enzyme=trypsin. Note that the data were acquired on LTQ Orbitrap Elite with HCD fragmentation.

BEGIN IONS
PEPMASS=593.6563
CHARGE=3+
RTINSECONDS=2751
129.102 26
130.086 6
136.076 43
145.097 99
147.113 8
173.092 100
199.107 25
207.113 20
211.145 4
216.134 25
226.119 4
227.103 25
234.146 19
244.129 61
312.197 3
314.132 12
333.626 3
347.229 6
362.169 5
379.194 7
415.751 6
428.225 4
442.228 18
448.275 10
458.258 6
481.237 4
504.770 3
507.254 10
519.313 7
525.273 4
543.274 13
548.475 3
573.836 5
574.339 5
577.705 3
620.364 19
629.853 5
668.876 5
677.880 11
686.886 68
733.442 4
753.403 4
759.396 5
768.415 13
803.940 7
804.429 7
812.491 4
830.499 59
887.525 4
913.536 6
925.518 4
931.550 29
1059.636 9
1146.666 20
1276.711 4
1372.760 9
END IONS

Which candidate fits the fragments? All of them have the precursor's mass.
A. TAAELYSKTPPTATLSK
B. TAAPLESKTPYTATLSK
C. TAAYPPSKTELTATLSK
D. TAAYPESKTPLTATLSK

TAAYPESKTPLTATLSK (D).

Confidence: 99%
Peak assignments:
147.113,y1+
234.146,y2+
347.229,y3+
448.275,y4+
519.313,y5+
620.364,y6+
733.442,y7+
830.499,y8+
415.751,y8++
931.550,y9+
1059.636,y10+
1146.666,y11+
573.836,y11++
1372.760,y13+
686.886,y13++
768.415,y14++
803.940,y15++
173.092,b2+
244.129,b3+
129.102,y1-H2O+
130.086,y1-NH3+
812.491,y8-H2O+
913.536,y9-H2O+
629.853,y12-NH3++
677.880,y13-H2O++
226.119,b3-H2O+
145.097,a2+
216.134,a3+
199.107,int(TP)
211.145,int(PL)
227.103,int(PE)
314.132,int(PES)
442.228,int(PESK)
543.274,int(PESKT)
136.076,imm(Y)
574.339,y11++ 13C